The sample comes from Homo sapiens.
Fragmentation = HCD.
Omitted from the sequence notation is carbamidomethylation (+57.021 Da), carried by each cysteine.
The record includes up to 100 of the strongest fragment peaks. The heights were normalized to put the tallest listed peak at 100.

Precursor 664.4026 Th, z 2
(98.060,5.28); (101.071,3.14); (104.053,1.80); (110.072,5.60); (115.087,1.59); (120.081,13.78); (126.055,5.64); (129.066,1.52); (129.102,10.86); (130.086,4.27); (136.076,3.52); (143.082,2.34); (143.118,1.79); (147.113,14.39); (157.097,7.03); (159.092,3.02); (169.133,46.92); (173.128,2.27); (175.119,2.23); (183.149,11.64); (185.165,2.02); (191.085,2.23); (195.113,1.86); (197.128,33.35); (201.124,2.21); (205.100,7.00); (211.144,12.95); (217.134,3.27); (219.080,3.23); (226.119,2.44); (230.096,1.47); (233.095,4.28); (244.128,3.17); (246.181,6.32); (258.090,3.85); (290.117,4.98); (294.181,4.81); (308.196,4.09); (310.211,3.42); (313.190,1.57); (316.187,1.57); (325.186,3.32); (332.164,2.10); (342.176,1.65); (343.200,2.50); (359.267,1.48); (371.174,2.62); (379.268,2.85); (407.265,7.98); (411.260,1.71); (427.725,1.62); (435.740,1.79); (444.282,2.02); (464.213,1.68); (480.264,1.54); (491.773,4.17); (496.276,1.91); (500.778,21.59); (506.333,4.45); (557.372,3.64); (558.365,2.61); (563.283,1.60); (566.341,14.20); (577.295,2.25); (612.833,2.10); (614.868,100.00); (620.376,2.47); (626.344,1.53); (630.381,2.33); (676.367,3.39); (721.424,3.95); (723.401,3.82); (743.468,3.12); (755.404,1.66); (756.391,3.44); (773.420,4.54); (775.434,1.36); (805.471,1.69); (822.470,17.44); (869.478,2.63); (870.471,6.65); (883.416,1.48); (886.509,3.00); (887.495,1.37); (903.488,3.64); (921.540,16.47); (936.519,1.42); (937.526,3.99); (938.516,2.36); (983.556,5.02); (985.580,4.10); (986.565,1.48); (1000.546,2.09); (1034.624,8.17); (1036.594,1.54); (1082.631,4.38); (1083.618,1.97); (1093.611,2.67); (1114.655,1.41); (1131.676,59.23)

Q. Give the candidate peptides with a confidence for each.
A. VPPLVTTNFLVK - 0.99

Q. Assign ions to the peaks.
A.
- 120.081: Imm-F
- 129.102: y1-H2O+
- 130.086: y1-NH3+
- 147.113: y1+
- 169.133: a2+
- 173.128: internal VT-CO
- 183.149: internal PL-CO
- 195.113: internal PP
- 197.128: b2+
- 201.124: internal VT
- 211.144: internal PL
- 246.181: y2+
- 294.181: b3+
- 308.196: internal PPL
- 310.211: internal PLV
- 359.267: y3+
- 379.268: a4+
- 407.265: b4+
- 411.260: internal PLVT
- 464.213: internal TTNF
- 506.333: b5+
- 566.341: y10++
- 614.868: y11++
- 620.376: y5+
- 721.424: y6+
- 822.470: b8+
- 921.540: y8+
- 1034.624: y9+
- 1082.631: b10+
- 1114.655: y10-NH3+
- 1131.676: y10+

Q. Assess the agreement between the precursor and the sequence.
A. m/z calculated: 664.4028. Resulting error: -0.4 ppm.

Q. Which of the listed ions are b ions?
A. b2, b3, b4, b5, b8 and b10.

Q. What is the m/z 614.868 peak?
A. The peak at m/z 614.868 belongs to y11++, i.e. the last 11 residues (PPLVTTNFLVK), charge 2+.

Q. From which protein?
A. Protein transport protein Sec24C (SEC24C, P53992), residues 353 to 364.